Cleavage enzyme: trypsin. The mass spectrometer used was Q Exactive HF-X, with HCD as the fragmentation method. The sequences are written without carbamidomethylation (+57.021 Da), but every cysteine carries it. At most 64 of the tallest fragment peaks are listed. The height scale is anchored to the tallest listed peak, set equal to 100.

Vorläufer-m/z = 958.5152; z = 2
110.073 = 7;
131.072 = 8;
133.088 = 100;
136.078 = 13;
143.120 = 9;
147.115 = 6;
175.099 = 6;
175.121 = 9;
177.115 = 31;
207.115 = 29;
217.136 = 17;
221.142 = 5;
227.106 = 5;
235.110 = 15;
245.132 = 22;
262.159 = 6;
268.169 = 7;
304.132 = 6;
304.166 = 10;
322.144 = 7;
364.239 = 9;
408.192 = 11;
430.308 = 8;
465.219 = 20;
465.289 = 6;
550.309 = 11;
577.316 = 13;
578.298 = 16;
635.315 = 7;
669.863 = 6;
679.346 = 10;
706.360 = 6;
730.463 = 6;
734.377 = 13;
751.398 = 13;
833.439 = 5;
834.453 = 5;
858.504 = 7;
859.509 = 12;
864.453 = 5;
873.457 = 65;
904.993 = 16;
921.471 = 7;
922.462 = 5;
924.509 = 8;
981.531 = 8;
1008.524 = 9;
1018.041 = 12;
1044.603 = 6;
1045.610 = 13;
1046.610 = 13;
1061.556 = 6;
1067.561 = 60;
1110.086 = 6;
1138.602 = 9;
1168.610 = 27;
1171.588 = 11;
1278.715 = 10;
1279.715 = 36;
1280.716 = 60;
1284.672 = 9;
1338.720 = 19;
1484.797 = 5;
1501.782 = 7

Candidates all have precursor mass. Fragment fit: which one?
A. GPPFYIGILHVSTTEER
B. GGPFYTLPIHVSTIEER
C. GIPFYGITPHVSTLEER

It's C: GIPFYGITPHVSTLEER. The b and y ion matches total 2 for A, 4 for B and 12 for C.

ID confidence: almost certain, 99%
Peaks accounted for:
175.121	y1
304.166	y2
734.377	y6
833.439	y7
1067.561	y9
1168.610	y10
1338.720	y12
669.863	y12++
1501.782	y13
751.398	y13++
873.457	y15++
268.169	b3
864.453	y15-H2O++
143.120	a2
465.219	internal PFYG
110.073	imm(H)
136.078	imm(Y)